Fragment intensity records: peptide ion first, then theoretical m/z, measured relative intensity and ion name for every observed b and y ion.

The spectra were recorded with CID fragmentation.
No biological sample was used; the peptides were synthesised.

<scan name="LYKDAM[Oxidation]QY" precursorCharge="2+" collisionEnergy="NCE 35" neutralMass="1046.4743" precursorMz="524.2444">
<mz>771.334 433.707 866.408 738.349 277.155 643.239 310.140 182.081 457.175 591.314 934.398 405.250 467.702 369.678</mz>
<intensity>100 42 35 33 28 20 16 15 13 10 10 8 4 3</intensity>
<label>"y6" "b7²⁺" "b7" "b6" "b2" "y5" "y2" "y1" "y3" "b5" "y7" "b3" "y7²⁺" "b6²⁺"</label>
</scan>

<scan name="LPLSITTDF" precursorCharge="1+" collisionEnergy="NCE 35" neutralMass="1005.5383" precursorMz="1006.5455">
<mz>841.467 524.344 625.392 726.440 411.260 893.461 483.209 683.325 796.409 324.228 382.161</mz>
<intensity>100 17 14 9 8 7 4 4 2 1 1</intensity>
<label>"b8" "b5" "b6" "b7" "b4" "y8" "y4" "y6" "y7" "b3" "y3"</label>
</scan>

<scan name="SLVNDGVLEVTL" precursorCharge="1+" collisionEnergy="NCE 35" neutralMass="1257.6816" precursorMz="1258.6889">
<mz>1026.547 1127.594 927.478 685.352 798.436 959.504 1058.573 730.435 529.262 574.345 586.283 845.461</mz>
<intensity>100 58 41 11 11 8 5 4 2 2 2 2</intensity>
<label>"b10" "b11" "b9" "b7" "b8" "y9" "y10" "y7" "b5" "y5" "b6" "y8"</label>
</scan>

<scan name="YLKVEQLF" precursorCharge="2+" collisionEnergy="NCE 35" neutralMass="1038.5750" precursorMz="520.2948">
<mz>874.503 763.435 761.419 437.755 279.170 166.086 277.155 633.361 635.340 405.250 407.229 504.318 438.763 381.213 876.519 536.271 382.221 252.663</mz>
<intensity>100 95 64 61 40 35 31 23 19 17 17 17 15 12 7 5 3 2</intensity>
<label>"b7" "y6" "b6" "b7²⁺" "y2" "y1" "b2" "b5" "y5" "b3" "y3" "b4" "y7²⁺" "b6²⁺" "y7" "y4" "y6²⁺" "b4²⁺"</label>
</scan>

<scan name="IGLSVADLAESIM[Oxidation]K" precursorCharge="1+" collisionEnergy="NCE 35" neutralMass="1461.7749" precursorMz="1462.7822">
<mz>807.428 969.525 694.344 1169.641 1179.593 922.455 1056.557 993.492 656.361 840.483 623.307 494.264 769.445 1292.677 1092.561 1316.677 1349.698 541.334</mz>
<intensity>100 67 51 42 41 34 32 29 28 27 20 18 18 18 10 9 5 4</intensity>
<label>"y7" "b10" "y6" "b12" "y11" "y8" "b11" "y9" "b7" "b9" "y5" "y4" "b8" "y12" "y10" "b13" "y13" "b6"</label>
</scan>

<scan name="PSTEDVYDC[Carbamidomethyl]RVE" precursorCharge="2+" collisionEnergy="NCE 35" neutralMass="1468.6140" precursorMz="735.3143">
<mz>841.351 563.261 661.788 907.368 940.419 678.288 1055.446 530.209 612.253 1285.536 629.278 1184.489 403.230 415.182 643.272 1372.568 792.341 686.788 592.748 1223.500 1067.399 286.140 528.227</mz>
<intensity>100 79 59 46 46 38 36 31 26 18 15 11 10 9 9 9 8 7 6 4 3 1 1</intensity>
<label>"y6" "y4" "b11²⁺" "b8" "y7" "y5" "y8" "b5" "b10²⁺" "y10" "b6" "y9" "y3" "b4" "y10²⁺" "y11" "b7" "y11²⁺" "y9²⁺" "b10" "b9" "b3" "y8²⁺"</label>
</scan>